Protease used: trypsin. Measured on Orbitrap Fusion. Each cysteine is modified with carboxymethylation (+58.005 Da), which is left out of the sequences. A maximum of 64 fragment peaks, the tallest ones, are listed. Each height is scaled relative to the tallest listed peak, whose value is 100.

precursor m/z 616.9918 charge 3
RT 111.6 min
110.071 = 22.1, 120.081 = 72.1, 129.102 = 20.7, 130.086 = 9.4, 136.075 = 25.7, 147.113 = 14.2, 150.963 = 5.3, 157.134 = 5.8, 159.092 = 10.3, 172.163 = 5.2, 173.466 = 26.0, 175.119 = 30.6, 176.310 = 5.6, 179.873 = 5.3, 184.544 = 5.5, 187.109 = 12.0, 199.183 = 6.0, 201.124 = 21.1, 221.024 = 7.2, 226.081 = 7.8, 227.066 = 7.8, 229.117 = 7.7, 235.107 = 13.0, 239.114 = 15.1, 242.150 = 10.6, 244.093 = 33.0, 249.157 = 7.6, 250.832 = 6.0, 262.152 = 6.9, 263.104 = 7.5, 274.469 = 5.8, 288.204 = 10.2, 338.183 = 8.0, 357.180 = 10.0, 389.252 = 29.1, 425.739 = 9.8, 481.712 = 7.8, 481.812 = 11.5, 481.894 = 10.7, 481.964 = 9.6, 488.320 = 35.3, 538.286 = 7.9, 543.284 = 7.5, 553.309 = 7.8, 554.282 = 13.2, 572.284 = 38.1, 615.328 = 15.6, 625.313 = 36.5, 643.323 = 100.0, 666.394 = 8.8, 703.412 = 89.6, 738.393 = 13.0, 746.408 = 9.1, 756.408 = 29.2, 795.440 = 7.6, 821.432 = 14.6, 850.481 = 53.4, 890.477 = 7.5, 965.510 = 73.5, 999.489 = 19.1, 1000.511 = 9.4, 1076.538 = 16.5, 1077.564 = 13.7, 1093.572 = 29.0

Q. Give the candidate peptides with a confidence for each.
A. HTVYAALQDFSQVTLR
Match confidence: 0.99

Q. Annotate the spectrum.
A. 175.119 y1 +R | 288.204 y2 +L | 389.252 y3 +T | 488.320 y4 +V | 703.412 y6 +SQ | 850.481 y7 +F | 425.739 y7++ | 965.510 y8 +D | 1093.572 y9 +Q | 239.114 b2 +HT | 338.183 b3 +V | 572.284 b5 +YA | 643.323 b6 +A | 756.408 b7 +L | 999.489 b9 +QD | 1076.538 y9-NH3 | 538.286 y9-H2O++ | 625.313 b6-H2O | 738.393 b7-H2O | 615.328 a6 | 201.124 internal TV | 235.107 internal YA | 242.150 internal LQ | 244.093 internal QD | 263.104 internal DF | 357.180 internal LQD | 110.071 immonium H | 120.081 immonium F | 136.075 immonium Y